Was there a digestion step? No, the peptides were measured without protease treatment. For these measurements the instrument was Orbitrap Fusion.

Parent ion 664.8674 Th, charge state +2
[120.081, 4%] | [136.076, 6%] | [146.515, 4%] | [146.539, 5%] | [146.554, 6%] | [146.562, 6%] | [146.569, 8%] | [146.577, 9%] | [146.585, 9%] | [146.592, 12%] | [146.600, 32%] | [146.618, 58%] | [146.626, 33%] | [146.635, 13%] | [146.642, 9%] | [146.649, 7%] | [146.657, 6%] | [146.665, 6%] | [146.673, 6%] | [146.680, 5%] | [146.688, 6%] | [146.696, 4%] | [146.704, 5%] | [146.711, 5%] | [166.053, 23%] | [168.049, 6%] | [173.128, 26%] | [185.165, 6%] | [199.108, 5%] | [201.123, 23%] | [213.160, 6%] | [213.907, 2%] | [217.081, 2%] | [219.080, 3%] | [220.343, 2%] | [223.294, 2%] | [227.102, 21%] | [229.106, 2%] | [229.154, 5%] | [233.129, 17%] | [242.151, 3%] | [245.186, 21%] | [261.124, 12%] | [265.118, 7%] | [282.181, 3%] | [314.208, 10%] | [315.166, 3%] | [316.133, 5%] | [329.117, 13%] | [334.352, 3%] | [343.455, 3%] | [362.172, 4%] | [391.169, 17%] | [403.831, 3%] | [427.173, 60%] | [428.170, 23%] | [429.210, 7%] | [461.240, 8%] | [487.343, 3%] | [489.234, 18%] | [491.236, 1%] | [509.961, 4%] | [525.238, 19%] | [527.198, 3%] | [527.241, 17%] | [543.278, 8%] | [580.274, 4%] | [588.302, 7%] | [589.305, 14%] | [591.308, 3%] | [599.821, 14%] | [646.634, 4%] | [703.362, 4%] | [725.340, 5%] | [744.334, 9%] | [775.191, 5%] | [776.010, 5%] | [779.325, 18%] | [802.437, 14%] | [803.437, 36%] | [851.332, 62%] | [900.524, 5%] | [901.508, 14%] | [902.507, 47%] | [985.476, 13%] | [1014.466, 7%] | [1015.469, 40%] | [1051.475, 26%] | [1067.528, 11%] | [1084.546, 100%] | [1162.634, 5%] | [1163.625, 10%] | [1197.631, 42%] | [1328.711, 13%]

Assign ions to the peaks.
y2 245.186; y8 900.524; b2 201.123; b3 315.166; b4 429.210; b7 744.334; b9 985.476; b10 1084.546; b11 1197.631; b6-NH3 580.274; b10-NH3 1067.528; a2 173.128; internal-PAM(ox) 316.133

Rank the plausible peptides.
SLNNPAM(ox)LQVLL - very high, 99%
Likely interfering peptide: SLLPEYVVPYM(ox) [z=2] - y1 166.053; b3 314.208; y2 329.117; y4 525.238; b6 703.362; b7 802.437; b8 901.508